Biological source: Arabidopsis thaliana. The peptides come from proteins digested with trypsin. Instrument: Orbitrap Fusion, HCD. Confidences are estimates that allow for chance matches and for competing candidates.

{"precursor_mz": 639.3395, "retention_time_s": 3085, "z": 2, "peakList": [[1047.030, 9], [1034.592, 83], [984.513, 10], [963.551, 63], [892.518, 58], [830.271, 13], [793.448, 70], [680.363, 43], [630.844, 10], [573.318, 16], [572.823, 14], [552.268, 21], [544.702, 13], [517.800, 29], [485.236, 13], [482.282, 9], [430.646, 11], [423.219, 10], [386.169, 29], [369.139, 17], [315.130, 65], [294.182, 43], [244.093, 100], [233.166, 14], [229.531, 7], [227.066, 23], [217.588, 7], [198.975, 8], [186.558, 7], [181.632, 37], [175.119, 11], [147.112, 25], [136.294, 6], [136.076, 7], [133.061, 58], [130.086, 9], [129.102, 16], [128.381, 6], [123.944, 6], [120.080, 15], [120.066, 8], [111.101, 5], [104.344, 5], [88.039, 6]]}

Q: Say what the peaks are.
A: 88.04 = a1, 120.08 = F immonium, 129.10 = y1-18, 130.09 = y1-17, 147.11 = y1, 227.07 = b2-17, 244.09 = b2, 294.18 = y2, 315.13 = b3, 369.14 = b4-17, 386.17 = b4, 482.28 = y8^2, 485.24 = b5, 517.80 = y9^2, 552.27 = y4, 572.82 = y10-18^2, 573.32 = y10-17^2, 680.36 = y5, 793.45 = y6, 892.52 = y7, 963.55 = y8, 984.51 = b9, 1034.59 = y9

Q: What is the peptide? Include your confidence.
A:
1) DQAAVLKEEFK (0.99)

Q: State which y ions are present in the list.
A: y1, y2, y4, y5, y6, y7, y8 and y9.